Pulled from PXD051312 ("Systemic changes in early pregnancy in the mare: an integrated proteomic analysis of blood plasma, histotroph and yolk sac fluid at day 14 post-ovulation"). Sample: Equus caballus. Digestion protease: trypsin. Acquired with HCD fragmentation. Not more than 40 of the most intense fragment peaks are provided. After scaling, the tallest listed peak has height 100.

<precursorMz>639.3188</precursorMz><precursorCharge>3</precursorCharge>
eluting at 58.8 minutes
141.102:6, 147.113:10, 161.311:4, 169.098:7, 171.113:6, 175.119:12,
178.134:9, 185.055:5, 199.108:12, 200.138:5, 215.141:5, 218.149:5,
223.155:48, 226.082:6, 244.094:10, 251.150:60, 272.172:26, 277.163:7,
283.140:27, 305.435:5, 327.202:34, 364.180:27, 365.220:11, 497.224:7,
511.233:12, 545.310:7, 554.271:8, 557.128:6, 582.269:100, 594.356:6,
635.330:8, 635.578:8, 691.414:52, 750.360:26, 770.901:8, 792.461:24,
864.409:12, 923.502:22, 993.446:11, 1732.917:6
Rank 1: HLMEAPANEMTPTKFAK
Est. probability: 0.99
Alternatives: nothing close
Molecular formula: C84H134N22O25S2
Intensity explained: 83%
Bond coverage: 12 of 16
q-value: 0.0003
Ion assignments:
141.102:6 <internal-AP-CO>, 147.113:10 <y1+>, 161.311:4 <?>, 169.098:7 <internal-AP>, 171.113:6 <internal-TP-CO>, 175.119:12 <?>,
178.134:9 <?>, 185.055:5 <?>, 199.108:12 <internal-TP>, 200.138:5 <y2-H2O+>, 215.141:5 <?>, 218.149:5 <y2+>,
223.155:48 <a2+>, 226.082:6 <internal-NE-H2O>, 244.094:10 <internal-NE>, 251.150:60 <b2+>, 272.172:26 <?>, 277.163:7 <?>,
283.140:27 <internal-PAN>, 305.435:5 <?>, 327.202:34 <internal-PTK>, 364.180:27 <b3-H2O+>, 365.220:11 <y3+>, 497.224:7 <b9++>,
511.233:12 <b4+>, 545.310:7 <internal-PTKFA>, 554.271:8 <?>, 557.128:6 <?>, 582.269:100 <b5+>, 594.356:6 <y5+>,
635.330:8 <?>, 635.578:8 <?>, 691.414:52 <y6+>, 750.360:26 <b7+>, 770.901:8 <?>, 792.461:24 <y7+>,
864.409:12 <b8+>, 923.502:22 <y8+>, 993.446:11 <b9+>, 1732.917:6 <?>